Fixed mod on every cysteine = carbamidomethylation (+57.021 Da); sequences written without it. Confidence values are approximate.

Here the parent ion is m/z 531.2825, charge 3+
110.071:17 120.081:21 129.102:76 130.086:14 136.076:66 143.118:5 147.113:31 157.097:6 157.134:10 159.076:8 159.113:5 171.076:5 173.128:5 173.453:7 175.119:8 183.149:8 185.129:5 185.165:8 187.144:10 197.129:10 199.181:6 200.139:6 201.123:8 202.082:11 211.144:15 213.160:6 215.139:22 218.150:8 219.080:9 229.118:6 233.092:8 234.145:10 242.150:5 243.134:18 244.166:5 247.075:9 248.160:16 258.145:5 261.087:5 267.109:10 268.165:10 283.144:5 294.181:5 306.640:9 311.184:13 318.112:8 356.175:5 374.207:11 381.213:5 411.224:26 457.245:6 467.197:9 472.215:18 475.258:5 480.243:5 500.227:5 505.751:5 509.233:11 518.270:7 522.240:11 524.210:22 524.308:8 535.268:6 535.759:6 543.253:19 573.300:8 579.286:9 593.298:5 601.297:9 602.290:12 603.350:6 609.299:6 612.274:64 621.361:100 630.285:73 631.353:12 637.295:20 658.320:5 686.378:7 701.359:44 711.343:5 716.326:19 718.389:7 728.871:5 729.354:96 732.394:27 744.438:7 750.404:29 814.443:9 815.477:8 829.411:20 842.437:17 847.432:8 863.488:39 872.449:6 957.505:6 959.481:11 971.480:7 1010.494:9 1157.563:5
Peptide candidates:
1. RGEEASVIEPLYTK, probability 0.99
Mods: none
Monoisotopic mass: 1590.8253 Da
Mass error: +0.2 ppm
Bonds covered: 10 of 13
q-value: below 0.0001
Marked peaks: {"y5": 621.361, "b7": 729.354, "y1-H2O": 129.102, "b6": 630.285, "imm. Y": 136.076, "b6-H2O": 612.274, "a7": 701.359, "y7": 863.488, "y1": 147.113, "y6": 750.404, "y6-H2O": 732.394, "y3": 411.224, "internal-IE-CO": 215.139, "b5": 543.253, "internal-IE": 243.134, "b4": 472.215, "b8": 842.437, "y2": 248.160, "internal-PL": 211.144, "y1-NH3": 130.086, "y5²⁺": 311.184, "a6": 602.290, "internal-PLY": 374.207, "b6-H2O²⁺": 306.640, "a8": 814.443, "y4": 524.308, "internal-VI-CO": 185.165, "internal-PL-CO": 183.149, "internal-AS": 159.076, "b9": 971.480, "internal-VI": 213.160, "y5-H2O": 603.350, "b7-H2O²⁺": 356.175, "b7-H2O": 711.343, "internal-ASV": 258.145, "internal-PLYT": 475.258}

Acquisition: The study's record names Sulfurospirillum multivorans and Sulfurospirillum cavolei NBRC 109482. Sample details: material: cells; extract: crude extract, short SDS gel cleanup. Proteolytic enzyme: trypsin. MS/MS on Orbitrap Fusion, fragmentation by HCD.